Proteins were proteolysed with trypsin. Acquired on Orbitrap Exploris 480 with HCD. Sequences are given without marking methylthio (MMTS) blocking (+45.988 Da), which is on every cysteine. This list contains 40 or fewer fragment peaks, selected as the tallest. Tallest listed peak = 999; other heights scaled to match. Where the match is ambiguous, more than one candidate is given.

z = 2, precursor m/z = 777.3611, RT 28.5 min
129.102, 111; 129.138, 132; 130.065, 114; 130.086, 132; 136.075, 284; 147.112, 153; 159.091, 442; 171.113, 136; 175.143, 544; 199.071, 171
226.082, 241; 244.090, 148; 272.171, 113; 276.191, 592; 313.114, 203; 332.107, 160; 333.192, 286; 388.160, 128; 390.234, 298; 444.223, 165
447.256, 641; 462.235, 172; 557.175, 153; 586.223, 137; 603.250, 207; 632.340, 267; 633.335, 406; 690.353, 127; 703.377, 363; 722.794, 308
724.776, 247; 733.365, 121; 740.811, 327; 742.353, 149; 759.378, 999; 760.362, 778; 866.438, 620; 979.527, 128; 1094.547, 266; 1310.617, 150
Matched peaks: 129.10 y1-H2O, 130.09 y1-NH3, 136.08 imm Y, 147.11 y1, 159.09 imm W, 226.08 b2-H2O, 244.09 b2, 313.11 b3-H2O, 332.11 int(SED), 333.19 y2, 444.22 y3-H2O, 462.24 y3, 557.18 b5-H2O, 632.34 y5, 703.38 y6, 866.44 y7, 979.53 y8, 1094.55 y9, 1310.62 y11
Putative peptide: ENSEDIYAGIEWK (prob. 0.99)
Formula: C69H100N16O25
Mass error: +2.0 ppm
Backbone bonds with an ion: 9 of 12
Neutral mass: 1552.708 Da
Order not shown by the fragments: E1-N2, S3-E4, G9-I10